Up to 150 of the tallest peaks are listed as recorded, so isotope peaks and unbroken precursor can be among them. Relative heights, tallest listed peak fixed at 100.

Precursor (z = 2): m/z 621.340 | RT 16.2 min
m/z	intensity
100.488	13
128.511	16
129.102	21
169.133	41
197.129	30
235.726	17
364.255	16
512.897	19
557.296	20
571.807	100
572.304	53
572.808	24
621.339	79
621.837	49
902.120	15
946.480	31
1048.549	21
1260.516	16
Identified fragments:
- 946.480: y8
- 571.807: y10^2 +PV
- 197.129: b2 +VP
- 129.102: y1-H2O
- 557.296: y5-NH3
- 169.133: a2
- 621.339: prec^2
- 572.304: y10^2 iso1
- 572.808: y10^2 iso2
- 621.837: prec^2 iso1
Interpretation: VPVEKDQPTTK
Est. probability: 90%
Modifications: none
Formula: C54H92N14O19
Monoisotopic mass: 1240.6663 Da
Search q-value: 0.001
Protein: YncI copper-binding domain-containing protein (BATR1942_20680, A0ABM5M4G1)
Order taken from the database: E4-K11

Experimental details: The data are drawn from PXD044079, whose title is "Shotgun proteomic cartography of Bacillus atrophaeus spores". Source species: Bacillus atrophaeus ATCC 9372. Proteolysis was carried out with trypsin. Acquisition instrument: Q Exactive HF.